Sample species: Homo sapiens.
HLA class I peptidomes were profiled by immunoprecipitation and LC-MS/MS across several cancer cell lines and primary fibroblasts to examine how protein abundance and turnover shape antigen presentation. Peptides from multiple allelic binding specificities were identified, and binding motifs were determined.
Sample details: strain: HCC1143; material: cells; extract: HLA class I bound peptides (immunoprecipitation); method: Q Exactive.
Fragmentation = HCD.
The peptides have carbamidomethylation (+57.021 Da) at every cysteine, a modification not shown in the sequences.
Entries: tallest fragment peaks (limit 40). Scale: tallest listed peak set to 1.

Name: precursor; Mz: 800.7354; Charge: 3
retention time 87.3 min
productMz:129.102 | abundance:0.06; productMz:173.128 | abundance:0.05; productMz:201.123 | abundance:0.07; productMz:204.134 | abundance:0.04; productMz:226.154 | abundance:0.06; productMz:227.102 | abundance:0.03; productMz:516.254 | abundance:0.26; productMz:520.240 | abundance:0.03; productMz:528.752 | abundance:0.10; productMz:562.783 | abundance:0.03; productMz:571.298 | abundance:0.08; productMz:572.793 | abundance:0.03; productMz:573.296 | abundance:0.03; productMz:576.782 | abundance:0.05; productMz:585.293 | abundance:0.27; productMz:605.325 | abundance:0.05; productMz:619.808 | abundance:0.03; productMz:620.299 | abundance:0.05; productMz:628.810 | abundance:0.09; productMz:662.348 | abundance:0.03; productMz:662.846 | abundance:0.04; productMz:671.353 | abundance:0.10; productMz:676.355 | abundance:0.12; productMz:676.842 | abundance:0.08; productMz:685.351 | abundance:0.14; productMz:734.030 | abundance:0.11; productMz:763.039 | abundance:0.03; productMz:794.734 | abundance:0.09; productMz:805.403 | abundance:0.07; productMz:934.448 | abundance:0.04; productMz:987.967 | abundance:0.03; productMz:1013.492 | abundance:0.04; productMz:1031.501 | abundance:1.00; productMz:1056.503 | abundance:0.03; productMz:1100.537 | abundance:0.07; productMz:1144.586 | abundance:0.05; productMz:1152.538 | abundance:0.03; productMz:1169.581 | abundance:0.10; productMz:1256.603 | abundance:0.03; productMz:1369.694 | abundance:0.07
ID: LSPKDSEKENQIPEEAGSSGLGK (90%)
Modifications: none; Monoisotopic mass: 2399.1816 Da; Mass error: +1.1 ppm; Protein match: PCNA-associated factor (PCLAF, Q15004); Residues: 71-93; Protein's organism: Homo sapiens; Measured neutral mass: 2399.184 Da
What each peak is: 204.134 is y2, 605.325 is y7, 805.403 is y9, 934.448 is y10, 1031.501 is y11, 516.254 is y11²⁺, 1144.586 is y12, 572.793 is y12²⁺, 987.967 is y19²⁺, 1100.537 is y21²⁺, 734.030 is y21³⁺, 763.039 is y22³⁺, 201.123 is b2, 1256.603 is b11, 628.810 is b11²⁺, 1369.694 is b12, 685.351 is b12²⁺, 129.102 is y1-H2O, 1013.492 is y11-H2O, 619.808 is b11-H2O²⁺, 620.299 is b11-NH3²⁺, 676.842 is b12-NH3²⁺, 173.128 is a2, 794.734 is precursor-H2O³⁺, 226.154 is internal PK, 227.102 is internal PE, 573.296 is y12²⁺+i